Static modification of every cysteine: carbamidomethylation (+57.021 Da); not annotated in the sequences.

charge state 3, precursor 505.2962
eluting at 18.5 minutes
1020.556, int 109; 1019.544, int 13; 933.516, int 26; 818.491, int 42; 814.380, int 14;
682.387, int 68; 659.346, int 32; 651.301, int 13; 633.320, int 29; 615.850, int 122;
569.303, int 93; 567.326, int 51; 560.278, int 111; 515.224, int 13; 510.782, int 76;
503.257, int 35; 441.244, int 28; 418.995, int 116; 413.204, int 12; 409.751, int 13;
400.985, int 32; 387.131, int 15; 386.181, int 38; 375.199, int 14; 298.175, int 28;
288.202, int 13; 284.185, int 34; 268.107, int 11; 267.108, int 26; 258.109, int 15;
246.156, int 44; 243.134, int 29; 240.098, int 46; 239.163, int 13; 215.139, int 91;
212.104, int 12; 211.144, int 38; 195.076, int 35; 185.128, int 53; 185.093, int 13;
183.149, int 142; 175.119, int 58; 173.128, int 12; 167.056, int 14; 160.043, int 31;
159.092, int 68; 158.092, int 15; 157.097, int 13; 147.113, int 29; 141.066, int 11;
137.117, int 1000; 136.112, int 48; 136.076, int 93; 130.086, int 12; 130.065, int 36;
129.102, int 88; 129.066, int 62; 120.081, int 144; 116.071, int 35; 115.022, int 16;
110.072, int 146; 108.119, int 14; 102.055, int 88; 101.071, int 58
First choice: FK[+8.0142]PLSDK[+8.0142]IQQQR[+10.0083]
Confidence: confident
Modifications: a heavy SILAC label on K2, a heavy SILAC label on K7 and a heavy SILAC label on R12
Formula: C48[13C]18H110N12[15N]8O19
Explained intensity: 25%
Bond coverage: 10 of 11
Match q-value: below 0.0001
Protein: Replication factor C subunit 4 (RFC4, P35249)
Organism: Homo sapiens
Precursor neutral mass: 1512.867 Da
Interpreted peaks: 120.081 (Imm-F); 615.850 (y10(2+)); 1020.556 (y8); 569.303 (y4); 510.782 (y8(2+)); 682.387 (y5); 101.071 (Imm-Q); 185.128 (y1); 567.326 (y9(2+)); 818.491 (y6); 284.185 (b2); 441.244 (y3); 298.175 (PLS internal); 933.516 (y7); 409.751 (y6(2+)); 157.097 (y2(2+)); 413.204 (PLSD internal)

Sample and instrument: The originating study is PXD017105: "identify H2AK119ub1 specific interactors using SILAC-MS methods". Material from Homo sapiens was analysed. Enzyme used for proteolysis: trypsin. The peptide ions were fragmented by HCD; the mass spectrometer was Q Exactive.